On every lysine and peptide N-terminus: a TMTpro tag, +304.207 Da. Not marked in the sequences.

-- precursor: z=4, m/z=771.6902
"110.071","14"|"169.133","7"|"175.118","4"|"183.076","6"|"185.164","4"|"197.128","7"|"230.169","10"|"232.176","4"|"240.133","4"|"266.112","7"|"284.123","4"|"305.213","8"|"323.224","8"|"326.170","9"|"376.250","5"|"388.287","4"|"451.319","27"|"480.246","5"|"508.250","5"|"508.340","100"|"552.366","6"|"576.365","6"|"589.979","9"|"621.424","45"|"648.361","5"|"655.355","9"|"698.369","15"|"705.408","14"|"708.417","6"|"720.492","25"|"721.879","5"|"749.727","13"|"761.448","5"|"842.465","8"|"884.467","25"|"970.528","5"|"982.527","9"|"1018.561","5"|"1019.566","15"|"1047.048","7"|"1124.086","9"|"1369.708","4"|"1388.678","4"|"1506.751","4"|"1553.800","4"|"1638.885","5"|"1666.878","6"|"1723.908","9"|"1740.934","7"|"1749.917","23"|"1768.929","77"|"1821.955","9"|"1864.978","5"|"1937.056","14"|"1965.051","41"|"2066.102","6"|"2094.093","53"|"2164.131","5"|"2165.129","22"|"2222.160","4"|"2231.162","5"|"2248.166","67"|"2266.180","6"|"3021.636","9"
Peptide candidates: {"ATVEHQENRPSLTPVEATVVLGK": "99%"}
Modifications: only the fixed ones; Elemental formula: C123[13C]14H229N33[15N]4O42; Bonds covered: 17 of 22; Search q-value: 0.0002; Source protein: [Pyruvate dehydrogenase (acetyl-transferring)] kinase isozyme 4, mitochondrial (Pdk4, O70571); Position in protein: 262-284; Taxon: Mus musculus; Observed mass: 3082.732 Da
Explained peaks: y2 508.34, y3 621.42, y1 451.32, y4 720.49, b13^2+ 884.47, b13-H2O 1749.92, b16^3+ 698.37, b4 705.41, imm. H 110.07, b18-H2O^2+ 1124.09, PVE internal 326.17, b13^3+ 589.98, b15^2+ 982.53, b15^3+ 655.36, b5 842.47, tag ion 305.21, PV internal 197.13, b16^2+ 1047.05, PV-CO internal 169.13, b12 1666.88, b3 576.37, b17 2164.13, b1 376.25, b6 970.53, a12 1638.89, b14 1864.98, b11 1553.80, b9 1369.71

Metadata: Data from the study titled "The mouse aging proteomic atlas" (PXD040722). Sampled organism(s): Mus musculus. Conditions of this sample: strain: C57BL/6J; genotype: wild type; mixed in run: ages 6, 15, 24 and 30 months. enzyme=trypsin. Mass spectrometer used: Orbitrap Fusion Lumos.